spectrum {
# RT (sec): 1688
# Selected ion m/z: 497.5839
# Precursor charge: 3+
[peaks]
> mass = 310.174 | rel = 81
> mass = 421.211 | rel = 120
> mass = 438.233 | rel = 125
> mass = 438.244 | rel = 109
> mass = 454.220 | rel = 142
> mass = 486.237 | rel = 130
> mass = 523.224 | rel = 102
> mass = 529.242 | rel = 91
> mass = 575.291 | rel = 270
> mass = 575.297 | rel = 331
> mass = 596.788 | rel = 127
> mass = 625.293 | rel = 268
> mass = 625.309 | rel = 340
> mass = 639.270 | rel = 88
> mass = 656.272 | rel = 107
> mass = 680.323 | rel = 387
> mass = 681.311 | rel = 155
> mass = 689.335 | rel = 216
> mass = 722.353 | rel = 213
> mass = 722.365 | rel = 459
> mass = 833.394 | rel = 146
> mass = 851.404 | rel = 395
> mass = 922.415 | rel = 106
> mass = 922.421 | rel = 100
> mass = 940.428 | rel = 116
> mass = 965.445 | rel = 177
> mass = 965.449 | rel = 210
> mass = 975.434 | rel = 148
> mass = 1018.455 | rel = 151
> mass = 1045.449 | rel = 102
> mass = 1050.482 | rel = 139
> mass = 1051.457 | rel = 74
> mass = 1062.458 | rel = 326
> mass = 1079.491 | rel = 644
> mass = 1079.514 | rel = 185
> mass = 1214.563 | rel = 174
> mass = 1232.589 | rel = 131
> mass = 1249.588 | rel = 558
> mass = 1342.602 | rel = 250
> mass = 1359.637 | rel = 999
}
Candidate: IQGLNNEFHQYK (confidence 0.99)
PTMs: none | Calculated mass: 1489.7314 Da | Bonds covered: 10 of 11 | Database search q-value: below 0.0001 | Order not shown by the fragments: Y11-K12
Peak annotations: 310.174: y2; 421.211: y3-NH3; 438.233: y3; 575.291: y4; 596.788: y9++; 625.309: y10++; 680.323: y11-H2O++; 689.335: y11++; 722.365: y5; 833.394: y6-H2O; 851.404: y6; 965.449: y7; 1062.458: y8-NH3; 1079.491: y8; 1232.589: y10-NH3; 1249.588: y10; 1359.637: y11-H2O

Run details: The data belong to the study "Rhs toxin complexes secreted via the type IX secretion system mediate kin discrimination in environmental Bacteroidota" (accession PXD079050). The sample material stems from Chryseobacterium nematophagum. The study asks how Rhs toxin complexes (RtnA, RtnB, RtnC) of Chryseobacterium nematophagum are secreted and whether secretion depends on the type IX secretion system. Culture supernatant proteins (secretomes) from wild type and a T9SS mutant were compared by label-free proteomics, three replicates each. Sample conditions: material: culture supernatant (secreted proteins); genotype: wild type; time: overnight culture; extract: TCA precipitation. Enzyme: trypsin. Measured on timsTOF HT.